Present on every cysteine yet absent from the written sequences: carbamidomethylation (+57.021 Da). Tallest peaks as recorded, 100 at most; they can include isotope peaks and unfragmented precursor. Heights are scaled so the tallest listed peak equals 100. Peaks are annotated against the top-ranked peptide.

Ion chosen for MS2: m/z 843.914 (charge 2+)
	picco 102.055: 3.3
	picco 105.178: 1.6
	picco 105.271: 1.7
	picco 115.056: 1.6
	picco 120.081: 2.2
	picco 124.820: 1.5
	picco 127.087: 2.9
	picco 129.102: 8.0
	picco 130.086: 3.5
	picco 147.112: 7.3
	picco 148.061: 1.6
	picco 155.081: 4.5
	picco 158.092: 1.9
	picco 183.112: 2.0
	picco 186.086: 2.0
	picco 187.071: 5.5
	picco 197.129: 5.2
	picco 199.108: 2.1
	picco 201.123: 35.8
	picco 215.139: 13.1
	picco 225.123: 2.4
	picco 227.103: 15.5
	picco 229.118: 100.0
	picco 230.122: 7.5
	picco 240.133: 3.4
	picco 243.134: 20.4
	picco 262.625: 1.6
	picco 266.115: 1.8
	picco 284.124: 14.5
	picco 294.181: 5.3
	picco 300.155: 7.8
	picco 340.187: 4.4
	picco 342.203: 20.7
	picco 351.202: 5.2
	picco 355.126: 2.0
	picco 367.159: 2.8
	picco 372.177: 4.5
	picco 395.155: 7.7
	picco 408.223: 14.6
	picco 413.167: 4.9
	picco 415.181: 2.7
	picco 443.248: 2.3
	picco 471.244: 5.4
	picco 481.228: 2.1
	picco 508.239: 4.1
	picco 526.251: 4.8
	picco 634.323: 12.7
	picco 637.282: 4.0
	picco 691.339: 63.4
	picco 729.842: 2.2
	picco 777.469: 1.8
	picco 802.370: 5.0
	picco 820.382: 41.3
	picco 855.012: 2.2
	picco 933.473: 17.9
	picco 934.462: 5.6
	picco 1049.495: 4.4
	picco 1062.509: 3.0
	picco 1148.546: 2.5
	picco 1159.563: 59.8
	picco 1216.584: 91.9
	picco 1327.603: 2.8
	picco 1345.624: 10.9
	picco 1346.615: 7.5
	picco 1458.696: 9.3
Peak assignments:
m/z 147.112: y1 +K
m/z 294.181: y2 +F
m/z 351.202: y3 +G
m/z 408.223: y4 +G
m/z 634.323: y6 +PE
m/z 691.339: y7 +G
m/z 820.382: y8 +E
m/z 933.473: y9 +I
m/z 1062.509: y10 +E
m/z 1159.563: y11 +P
m/z 1216.584: y12 +G
m/z 1345.624: y13 +E
m/z 1458.696: y14 +L
m/z 229.118: b2 +VE
m/z 342.203: b3 +L
m/z 471.244: b4 +E
m/z 129.102: y1-H2O
m/z 130.086: y1-NH3
m/z 802.370: y8-H2O
m/z 201.123: a2
m/z 443.248: a4
m/z 127.087: int GP-CO
m/z 155.081: int GP
m/z 187.071: int EG
m/z 199.108: int PE-CO
m/z 215.139: int EL-CO
m/z 225.123: int EL-H2O
m/z 227.103: int PE
m/z 243.134: int EL
m/z 266.115: int EGP-H2O
m/z 284.124: int EGP
m/z 300.155: int LEG
m/z 340.187: int PEI
m/z 372.177: int ELE
m/z 413.167: int EGPE
m/z 526.251: int PEIEG
m/z 102.055: immonium E
m/z 120.081: immonium F
m/z 230.122: b2 isotope
Ranking:
- VELEGPEIEGPEGGFK, probability 50%
- VEIEGPEIEGPEGGFK, probability 50%
Measured neutral mass: 1685.813 Da

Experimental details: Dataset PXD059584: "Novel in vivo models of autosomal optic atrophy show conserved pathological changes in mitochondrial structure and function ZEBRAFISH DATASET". Sample origin: Danio rerio. Sample conditions: material: larval heads. Enzymatic digestion was performed using trypsin. Spectrometer: Q Exactive. These are deconvoluted peaks, so an ion of higher charge, the precursor included, can appear at its 1+ m/z.